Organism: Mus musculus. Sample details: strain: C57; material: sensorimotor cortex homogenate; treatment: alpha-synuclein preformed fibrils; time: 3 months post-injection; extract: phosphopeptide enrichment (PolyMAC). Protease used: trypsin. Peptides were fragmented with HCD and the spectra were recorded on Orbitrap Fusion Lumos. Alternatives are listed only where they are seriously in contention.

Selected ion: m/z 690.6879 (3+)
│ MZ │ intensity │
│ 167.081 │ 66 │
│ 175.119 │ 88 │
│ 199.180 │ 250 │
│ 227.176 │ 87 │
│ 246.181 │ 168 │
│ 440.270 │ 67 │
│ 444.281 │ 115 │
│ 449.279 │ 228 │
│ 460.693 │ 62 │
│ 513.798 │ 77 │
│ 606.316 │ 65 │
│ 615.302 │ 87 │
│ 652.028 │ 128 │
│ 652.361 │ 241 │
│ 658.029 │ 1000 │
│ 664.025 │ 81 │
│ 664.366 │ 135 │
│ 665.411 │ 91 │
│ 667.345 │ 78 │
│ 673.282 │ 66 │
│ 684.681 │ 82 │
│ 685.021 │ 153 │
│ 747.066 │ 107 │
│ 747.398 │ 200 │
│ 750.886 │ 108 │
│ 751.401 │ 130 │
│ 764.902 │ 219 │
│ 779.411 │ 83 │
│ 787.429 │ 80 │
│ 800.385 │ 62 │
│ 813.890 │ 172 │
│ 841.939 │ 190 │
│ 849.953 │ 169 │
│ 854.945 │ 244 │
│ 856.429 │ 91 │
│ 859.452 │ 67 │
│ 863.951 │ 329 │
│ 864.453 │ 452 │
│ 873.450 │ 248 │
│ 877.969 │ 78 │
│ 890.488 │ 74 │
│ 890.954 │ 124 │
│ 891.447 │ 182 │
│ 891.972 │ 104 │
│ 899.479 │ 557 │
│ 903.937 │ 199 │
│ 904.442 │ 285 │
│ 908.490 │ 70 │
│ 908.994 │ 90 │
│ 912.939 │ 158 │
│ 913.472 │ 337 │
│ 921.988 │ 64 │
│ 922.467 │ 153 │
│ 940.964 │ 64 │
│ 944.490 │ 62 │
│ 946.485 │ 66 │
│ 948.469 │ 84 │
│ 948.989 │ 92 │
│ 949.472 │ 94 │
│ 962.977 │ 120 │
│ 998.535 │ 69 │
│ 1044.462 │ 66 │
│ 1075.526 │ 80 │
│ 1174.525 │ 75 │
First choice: LLS(ph)FRSMEETRPVPTVK
Chance of being right: 0.55
Runners-up: LLSFRS(ph)MEETRPVPTVK, probability 0.35
The fragments leave the site open.
Protein match: Zinc finger ZZ-type and EF-hand domain-containing protein 1 (Zzef1, Q5SSH7) | Observed mass: 2069.042 Da
Assignments, assuming the first: 199.180: a2 | 227.176: b2 | 246.181: y2 | 440.270: y8-H2O^2 | 444.281: y4 | 449.279: y8^2 | 513.798: y9^2 | 658.029: prec-H3PO4^3 | 684.681: prec-H2O^3 | 685.021: prec-H2O^3 isotope | 764.902: b13-H3PO4^2 | 813.890: b13^2 | 863.951: b15-H3PO4^2 | 864.453: b15-H3PO4^2 isotope | 873.450: y15-H3PO4^2 | 903.937: b15-H2O^2 | 904.442: b15-H2O^2 isotope | 912.939: b15^2 | 946.485: b8-H3PO4 | 1044.462: b8 | 1075.526: b9-H3PO4